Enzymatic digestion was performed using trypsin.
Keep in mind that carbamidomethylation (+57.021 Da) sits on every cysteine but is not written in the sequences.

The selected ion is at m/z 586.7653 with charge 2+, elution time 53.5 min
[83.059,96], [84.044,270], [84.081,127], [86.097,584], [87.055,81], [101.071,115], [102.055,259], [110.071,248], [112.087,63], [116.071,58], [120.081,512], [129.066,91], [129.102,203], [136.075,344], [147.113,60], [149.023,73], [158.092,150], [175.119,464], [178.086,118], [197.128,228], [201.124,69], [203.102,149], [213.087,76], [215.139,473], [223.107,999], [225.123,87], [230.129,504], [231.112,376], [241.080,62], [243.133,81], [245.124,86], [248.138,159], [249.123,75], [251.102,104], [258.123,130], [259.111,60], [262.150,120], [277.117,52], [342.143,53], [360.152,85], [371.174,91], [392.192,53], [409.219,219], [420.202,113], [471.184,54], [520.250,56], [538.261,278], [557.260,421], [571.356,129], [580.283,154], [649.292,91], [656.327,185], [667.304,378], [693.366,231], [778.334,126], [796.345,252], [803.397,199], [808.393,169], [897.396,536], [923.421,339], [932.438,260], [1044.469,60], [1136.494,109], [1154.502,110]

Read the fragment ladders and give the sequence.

Converting the precursor at m/z 586.7653 (2+) to neutral mass gives 1171.516 Da.

Stepping through the y ions from the C-terminus, beginning from water plus a proton (19.018):
y1 175.119: +156.101 = R
y2 262.150: +87.031 = S
y3 409.219: +147.069 = F
y4 538.261: +129.042 = E
y5 667.304: +129.043 = E
y6 796.345: +129.041 = E
y7 897.396: +101.051 = T
y8 1044.469: +147.073 = F
Going from the last y ion to the whole peptide (MH+): 128.05 = Q

QFTEEEFSR matches; calculated mass 1171.515 Da.

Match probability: 99%
What each peak is: 175.119 -> y1 | 262.150 -> y2 | 409.219 -> y3 | 538.261 -> y4 | 667.304 -> y5 | 796.345 -> y6 | 897.396 -> y7 | 1044.469 -> y8 | 158.092 -> y1-17 | 245.124 -> y2-17 | 392.192 -> y3-17 | 520.250 -> y4-18 | 649.292 -> y5-18 | 778.334 -> y6-18 | 258.123 -> b2-18 | 360.152 -> b3-17 | 101.071 -> a1 | 248.138 -> a2 | 84.044 -> immonium E-18 | 102.055 -> immonium E | 112.087 -> immonium R-17 | 120.081 -> immonium F